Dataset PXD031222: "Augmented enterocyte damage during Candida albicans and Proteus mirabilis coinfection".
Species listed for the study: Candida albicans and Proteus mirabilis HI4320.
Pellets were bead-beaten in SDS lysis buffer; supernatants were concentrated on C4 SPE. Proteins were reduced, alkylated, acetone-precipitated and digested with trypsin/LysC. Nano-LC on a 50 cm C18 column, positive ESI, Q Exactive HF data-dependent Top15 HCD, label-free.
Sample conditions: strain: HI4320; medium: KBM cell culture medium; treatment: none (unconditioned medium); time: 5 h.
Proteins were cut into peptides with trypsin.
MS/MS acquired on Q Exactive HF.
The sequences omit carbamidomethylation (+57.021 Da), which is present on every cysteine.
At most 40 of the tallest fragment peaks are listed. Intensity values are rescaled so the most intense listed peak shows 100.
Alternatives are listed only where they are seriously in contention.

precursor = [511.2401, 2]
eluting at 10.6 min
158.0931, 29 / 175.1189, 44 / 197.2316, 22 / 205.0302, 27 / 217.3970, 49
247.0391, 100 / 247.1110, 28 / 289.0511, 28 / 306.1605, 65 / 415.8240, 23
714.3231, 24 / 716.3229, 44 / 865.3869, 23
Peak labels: 306.1605 [y2]; 716.3229 [b6]; 175.1189 [y1]; 158.0931 [y1-NH3]; 865.3869 [y7]
Sequence: RSDVEEMR, 90%
Modifications: none; Formula: C39H68N14O16S; Share of listed intensity explained: 40%; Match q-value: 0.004; From protein: Pyruvate kinase (pykF, B4EWN5); Position in protein: 197-204; Organism: Proteus mirabilis; Precursor neutral mass: 1020.466 Da; Residues the ladder does not order: S2-E6